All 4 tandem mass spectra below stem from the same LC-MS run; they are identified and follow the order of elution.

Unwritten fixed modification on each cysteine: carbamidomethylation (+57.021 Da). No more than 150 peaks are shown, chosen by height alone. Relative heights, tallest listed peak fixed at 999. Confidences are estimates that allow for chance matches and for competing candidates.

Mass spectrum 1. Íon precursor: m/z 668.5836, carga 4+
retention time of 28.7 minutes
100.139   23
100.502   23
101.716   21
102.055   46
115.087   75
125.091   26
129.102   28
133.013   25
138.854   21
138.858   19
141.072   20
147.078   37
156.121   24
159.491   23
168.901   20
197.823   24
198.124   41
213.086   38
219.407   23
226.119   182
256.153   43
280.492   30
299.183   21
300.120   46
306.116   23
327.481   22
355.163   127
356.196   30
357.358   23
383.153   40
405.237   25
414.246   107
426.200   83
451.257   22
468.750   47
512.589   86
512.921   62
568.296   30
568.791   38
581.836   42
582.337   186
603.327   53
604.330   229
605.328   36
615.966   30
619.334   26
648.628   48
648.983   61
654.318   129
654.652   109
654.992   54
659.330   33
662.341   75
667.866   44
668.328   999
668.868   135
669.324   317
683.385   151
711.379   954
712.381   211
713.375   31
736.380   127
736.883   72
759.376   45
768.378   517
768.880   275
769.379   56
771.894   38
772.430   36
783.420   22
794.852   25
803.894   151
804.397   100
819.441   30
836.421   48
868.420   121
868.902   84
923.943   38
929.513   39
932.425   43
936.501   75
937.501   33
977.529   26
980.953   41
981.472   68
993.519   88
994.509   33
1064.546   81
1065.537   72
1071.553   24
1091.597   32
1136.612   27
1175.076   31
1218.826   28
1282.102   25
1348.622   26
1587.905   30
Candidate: SRVAPAEPQEAPDSTAAGGSASKRM(ox)AL (90%)
Calculated mass: 2670.3031 Da
Assignments: 711.38: b7, 768.38: y16++, 768.88: y16++ M+1, 712.38: b7 M+1, 582.34: b6, 226.12: int. PQ, 803.89: y17++, 683.39: a7, 654.32: y20+++, 736.38: y16-CH4SO++, 355.16: int. EPQ, 868.42: b18++, 654.65: y20+++ M+1, 414.25: b4, 804.40: y17++ M+1, 993.52: y10, 512.59: y16+++, 426.20: int. AEPQ, 1064.55: y11, 936.50: b9, 662.34: y14++, 1065.54: b10, 736.88: y16-CH4SO++ M+1, 512.92: y16+++ M+1, 769.38: y16++ M+2, 468.75: b9++, 102.06: imm E, 300.12: int. PDS, 759.38: y16-H2O++, 256.15: b5++, 198.12: int. PQ-CO, 929.51: y10-CH4SO, 771.89: y17-CH4SO++, 213.09: int. PD, 568.79: b11++, 923.94: y19-NH3++, 937.50: b9 M+1, 568.30: y12++, 356.20: b7++

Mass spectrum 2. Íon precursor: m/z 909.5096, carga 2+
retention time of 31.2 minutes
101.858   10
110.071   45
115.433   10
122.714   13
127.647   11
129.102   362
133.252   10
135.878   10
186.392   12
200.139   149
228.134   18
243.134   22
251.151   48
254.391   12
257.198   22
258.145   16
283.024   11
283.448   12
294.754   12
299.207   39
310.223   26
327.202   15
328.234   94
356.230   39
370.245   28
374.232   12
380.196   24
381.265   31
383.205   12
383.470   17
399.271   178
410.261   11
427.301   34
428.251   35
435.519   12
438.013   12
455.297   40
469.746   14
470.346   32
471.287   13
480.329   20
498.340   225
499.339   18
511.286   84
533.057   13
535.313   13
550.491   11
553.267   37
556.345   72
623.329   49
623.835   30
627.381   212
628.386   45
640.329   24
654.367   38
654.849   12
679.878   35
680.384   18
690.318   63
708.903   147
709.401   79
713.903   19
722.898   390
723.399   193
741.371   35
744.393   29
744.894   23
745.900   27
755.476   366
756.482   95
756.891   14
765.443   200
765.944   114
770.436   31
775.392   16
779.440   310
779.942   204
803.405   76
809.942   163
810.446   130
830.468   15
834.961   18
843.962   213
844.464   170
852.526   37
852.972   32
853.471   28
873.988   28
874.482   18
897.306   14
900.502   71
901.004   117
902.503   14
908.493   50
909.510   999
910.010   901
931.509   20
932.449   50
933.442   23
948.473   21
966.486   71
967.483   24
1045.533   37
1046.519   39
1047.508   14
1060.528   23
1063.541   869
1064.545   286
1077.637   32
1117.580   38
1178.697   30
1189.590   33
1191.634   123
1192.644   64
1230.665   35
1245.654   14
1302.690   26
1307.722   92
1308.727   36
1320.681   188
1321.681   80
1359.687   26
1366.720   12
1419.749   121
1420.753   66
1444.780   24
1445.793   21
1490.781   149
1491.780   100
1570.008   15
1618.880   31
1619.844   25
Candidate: AKKAVEKPPQTEHIEL (99%)
Calculated mass: 1817.0047 Da
Assignments: 909.51: parent++, 910.01: parent++ M+1, 1063.54: y9, 722.90: b13++, 755.48: b7, 779.44: b14++, 1064.55: y9 M+1, 498.34: b5, 843.96: b15++, 627.38: b6, 779.94: b14++ M+1, 723.40: b13++ M+1, 1320.68: y11, 399.27: b4, 844.46: b15++ M+1, 809.94: y14++, 200.14: b2, 1490.78: y13, 810.45: y14++ M+1, 1191.63: y10, 1419.75: y12, 901.00: parent-NH3++, 1491.78: y13 M+1, 756.48: b7 M+1, 328.23: b3, 1307.72: b12, 511.29: y4, 1321.68: y11 M+1, 900.50: parent-H2O++, 966.49: y8, 1420.75: y12 M+1, 1192.64: y10 M+1, 690.32: int. PPQTEH, 251.15: int. HI, 628.39: b6 M+1, 110.07: imm H, 1046.52: y9-NH3, 299.21: int. KAV, 654.37: b12++, 1045.53: y9-H2O, 852.53: b8, 1308.73: b12 M+1, 741.37: y6, 428.25: int. KAVE, 427.30: int. KKAV, 470.35: a5, 1077.64: b10, 1618.88: y14, 770.44: b14-H2O++, 1178.70: b11, 873.99: y15++, 745.90: y13++, 310.22: b3-H2O, 967.48: y8 M+1, 640.33: y5, 1444.78: b13, 257.20: int. KK, 243.13: y2-H2O, 1445.79: b13 M+1, 948.47: y8-H2O, 480.33: b5-H2O, 834.96: b15-H2O++, 874.48: y15++ M+1, 499.34: b5 M+1, 258.15: int. EK, 374.23: y3

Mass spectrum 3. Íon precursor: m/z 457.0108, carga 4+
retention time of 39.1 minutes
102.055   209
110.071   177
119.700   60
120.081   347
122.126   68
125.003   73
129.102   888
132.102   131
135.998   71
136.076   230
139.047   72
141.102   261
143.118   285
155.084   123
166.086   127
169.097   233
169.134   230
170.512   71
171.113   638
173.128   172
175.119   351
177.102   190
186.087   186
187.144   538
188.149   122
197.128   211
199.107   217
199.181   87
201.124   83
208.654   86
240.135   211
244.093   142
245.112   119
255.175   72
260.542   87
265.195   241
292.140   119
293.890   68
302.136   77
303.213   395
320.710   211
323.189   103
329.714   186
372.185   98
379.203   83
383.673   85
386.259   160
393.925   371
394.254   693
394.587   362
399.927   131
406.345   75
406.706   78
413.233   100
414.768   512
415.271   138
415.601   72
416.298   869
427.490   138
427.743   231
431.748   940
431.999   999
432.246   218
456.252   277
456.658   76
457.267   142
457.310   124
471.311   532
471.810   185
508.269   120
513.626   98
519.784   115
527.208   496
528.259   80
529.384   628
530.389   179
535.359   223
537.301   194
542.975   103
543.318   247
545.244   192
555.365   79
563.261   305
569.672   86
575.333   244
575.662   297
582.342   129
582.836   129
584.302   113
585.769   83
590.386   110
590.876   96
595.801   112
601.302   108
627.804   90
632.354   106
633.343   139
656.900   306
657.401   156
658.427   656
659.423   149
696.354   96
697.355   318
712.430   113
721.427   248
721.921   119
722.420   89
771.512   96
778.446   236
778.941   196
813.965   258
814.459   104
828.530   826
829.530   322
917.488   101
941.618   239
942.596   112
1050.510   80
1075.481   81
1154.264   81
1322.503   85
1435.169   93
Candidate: TPANEDQKIGIEIIKR (99%)
Calculated mass: 1824.0105 Da
Assignments: 432.00: y15++++ M+1, 431.75: y15++++, 416.30: y3, 828.53: y7, 658.43: y5, 171.11: a2, 529.38: y4, 471.31: y8++, 414.77: y7++, 527.21: int. PANED, 303.21: y2, 175.12: y1, 829.53: y7 M+1, 656.90: y11++, 575.66: y15+++ M+1, 813.97: y14++, 721.43: y12++, 575.33: y15+++, 265.20: y4++, 941.62: y8, 778.45: y13++, 535.36: y9++, 432.25: y15++++ M+2, 199.11: b2, 320.71: y5-H2O++, 102.06: imm E, 329.71: y5++, 471.81: y8++ M+1, 530.39: y4 M+1, 386.26: y6++, 657.40: y11++ M+1, 415.27: y7++ M+1, 399.93: y10+++, 584.30: b11++, 590.39: y10-H2O++, 542.98: y14+++, 590.88: y10-NH3++, 696.35: b13-H2O++, 771.51: y6, 208.65: y3++

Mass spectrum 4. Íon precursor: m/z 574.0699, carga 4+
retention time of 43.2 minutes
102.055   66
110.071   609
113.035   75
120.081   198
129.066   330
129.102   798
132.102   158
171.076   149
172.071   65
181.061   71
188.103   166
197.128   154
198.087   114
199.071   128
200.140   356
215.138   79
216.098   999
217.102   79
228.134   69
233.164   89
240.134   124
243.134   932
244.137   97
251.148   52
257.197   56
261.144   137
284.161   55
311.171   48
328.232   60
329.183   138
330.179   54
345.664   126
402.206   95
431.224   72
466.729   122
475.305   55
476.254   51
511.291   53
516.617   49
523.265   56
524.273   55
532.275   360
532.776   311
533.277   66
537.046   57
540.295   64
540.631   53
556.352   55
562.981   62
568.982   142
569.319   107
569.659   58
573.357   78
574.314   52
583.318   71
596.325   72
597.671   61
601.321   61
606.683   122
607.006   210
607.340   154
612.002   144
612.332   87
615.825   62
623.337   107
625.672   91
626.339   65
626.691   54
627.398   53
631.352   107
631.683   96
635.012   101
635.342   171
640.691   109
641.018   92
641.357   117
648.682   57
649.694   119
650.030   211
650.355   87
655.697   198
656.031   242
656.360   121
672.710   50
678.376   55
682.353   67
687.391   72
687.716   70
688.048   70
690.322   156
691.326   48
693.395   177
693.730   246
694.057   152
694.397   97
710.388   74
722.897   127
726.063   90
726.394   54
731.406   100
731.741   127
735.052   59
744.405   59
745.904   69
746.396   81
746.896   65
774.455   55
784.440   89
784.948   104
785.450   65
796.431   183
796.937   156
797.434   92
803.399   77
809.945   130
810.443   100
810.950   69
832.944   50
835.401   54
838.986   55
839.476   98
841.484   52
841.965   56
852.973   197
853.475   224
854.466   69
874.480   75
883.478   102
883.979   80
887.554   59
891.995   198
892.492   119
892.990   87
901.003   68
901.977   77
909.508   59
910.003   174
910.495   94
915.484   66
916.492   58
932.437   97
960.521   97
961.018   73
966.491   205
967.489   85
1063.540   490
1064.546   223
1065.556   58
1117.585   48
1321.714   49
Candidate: TNLFAKKAVEKPPQTEHIEL (99%)
Calculated mass: 2292.2478 Da
Assignments: 216.10: b2, 243.13: y2-H2O, 110.07: imm H, 1063.54: y9, 532.28: y9++, 200.14: int. AK, 532.78: y9++ M+1, 693.73: y18+++ M+1, 656.03: y17+++ M+1, 1064.55: y9 M+1, 966.49: y8, 655.70: y17+++, 120.08: imm F, 892.00: b16++, 693.40: y18+++, 188.10: a2, 132.10: y1, 690.32: int. PPQTEH, 329.18: b3, 261.14: y2, 809.95: y14++, 199.07: b2-NH3, 731.74: y19+++ M+1, 606.68: y16+++, 892.49: b16++ M+1, 198.09: b2-H2O, 640.69: b17+++, 883.48: b16-NH3++, 810.44: y14++ M+1, 731.41: y19+++, 960.52: b17++, 244.14: y2-H2O M+1, 892.99: b16++ M+2, 967.49: y8 M+1, 883.98: b16-NH3++ M+1, 217.10: b2 M+1, 710.39: y12++, 961.02: b17++ M+1, 596.33: y10++, 810.95: y14++ M+2, 228.13: int. NL, 745.90: y13++, 901.00: y16-NH3++, 102.06: imm E, 533.28: y9++ M+2, 540.30: y14+++, 328.23: int. AKK, 909.51: y16++, 1065.56: y9 M+2, 257.20: int. KK, 523.27: y9-H2O++, 678.38: b18+++, 475.31: int. FAKK, 511.29: y4, 540.63: y14+++ M+1, 251.15: int. HI, 476.25: b4, 691.33: int. PPQTEH M+1, 311.17: b3-H2O

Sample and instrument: Species of origin: Homo sapiens. The spectra were recorded with HCD fragmentation.